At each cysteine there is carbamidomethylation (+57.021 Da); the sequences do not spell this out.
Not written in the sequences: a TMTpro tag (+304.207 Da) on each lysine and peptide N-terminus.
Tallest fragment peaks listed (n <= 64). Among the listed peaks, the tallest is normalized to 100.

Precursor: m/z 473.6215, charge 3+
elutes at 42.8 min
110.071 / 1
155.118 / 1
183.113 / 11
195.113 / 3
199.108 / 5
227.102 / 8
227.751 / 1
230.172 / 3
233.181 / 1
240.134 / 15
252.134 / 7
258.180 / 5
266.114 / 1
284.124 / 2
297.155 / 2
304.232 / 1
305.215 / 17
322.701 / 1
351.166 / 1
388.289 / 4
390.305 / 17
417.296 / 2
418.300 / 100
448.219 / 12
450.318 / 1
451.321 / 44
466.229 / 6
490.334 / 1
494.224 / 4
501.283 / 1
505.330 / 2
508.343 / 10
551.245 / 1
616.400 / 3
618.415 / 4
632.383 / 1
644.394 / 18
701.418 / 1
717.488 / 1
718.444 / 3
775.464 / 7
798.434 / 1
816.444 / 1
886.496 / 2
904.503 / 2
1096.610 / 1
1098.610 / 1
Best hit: LPEGD[Dehydrated]LGK
Conf.: 0.85
Chemical formula: C52[13C]14H109N11[15N]4O18; Calculated mass: 1417.8426 Da; Matched intensity: 73%; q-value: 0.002; Observed mass: 1417.843 Da; Residues the ladder does not order: none
Matched peaks: 199.108 -> PE-CO internal; 227.102 -> PE internal; 266.114 -> PEG-H2O internal; 284.124 -> PEG internal; 305.215 -> tag ion; 390.305 -> a1; 418.300 -> b1; 451.321 -> y1; 490.334 -> y2-H2O; 494.224 -> PEGD[Dehydrated]L internal; 501.283 -> y7²⁺; 508.343 -> y2; 551.245 -> PEGD[Dehydrated]LG internal; 616.400 -> a3; 644.394 -> b3; 701.418 -> b4; 718.444 -> y4; 775.464 -> y5; 798.434 -> b5; 886.496 -> y6-H2O; 904.503 -> y6

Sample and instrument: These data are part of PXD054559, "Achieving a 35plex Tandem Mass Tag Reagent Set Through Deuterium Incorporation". The specimen is from Homo sapiens. Conditions of this sample: material: cells. The digesting enzyme was trypsin. The technique used to fragment the peptides was HCD.